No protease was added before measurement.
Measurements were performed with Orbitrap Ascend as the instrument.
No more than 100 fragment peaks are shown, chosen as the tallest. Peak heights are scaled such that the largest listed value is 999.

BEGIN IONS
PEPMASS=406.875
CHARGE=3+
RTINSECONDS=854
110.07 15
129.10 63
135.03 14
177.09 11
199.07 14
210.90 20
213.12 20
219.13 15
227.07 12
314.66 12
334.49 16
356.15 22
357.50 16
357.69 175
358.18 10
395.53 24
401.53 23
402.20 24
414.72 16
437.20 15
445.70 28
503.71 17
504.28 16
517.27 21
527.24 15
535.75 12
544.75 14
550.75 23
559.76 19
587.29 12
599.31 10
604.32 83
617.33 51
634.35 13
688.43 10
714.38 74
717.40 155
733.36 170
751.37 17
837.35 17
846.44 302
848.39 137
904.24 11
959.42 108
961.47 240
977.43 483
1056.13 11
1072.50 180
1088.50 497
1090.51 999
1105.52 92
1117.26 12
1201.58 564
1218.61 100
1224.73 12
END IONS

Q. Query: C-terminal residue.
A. Leucine or isoleucine, symbol L/I.

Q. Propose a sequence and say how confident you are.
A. KEDEGRRESI (almost certain, 99%)

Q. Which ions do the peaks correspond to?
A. {"219.13": "y(2)", "356.15": "b(3)-NH3", "414.72": "y(7)-H2O 2+", "504.28": "y(4)", "535.75": "b(9)-NH3 2+", "717.40": "y(6)", "846.44": "y(7)", "961.47": "y(8)", "1072.50": "y(9)-H2O", "1090.51": "y(9)", "1218.61": "precursor"}

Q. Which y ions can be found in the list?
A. y2, y4, y6, y7, y8 and y9.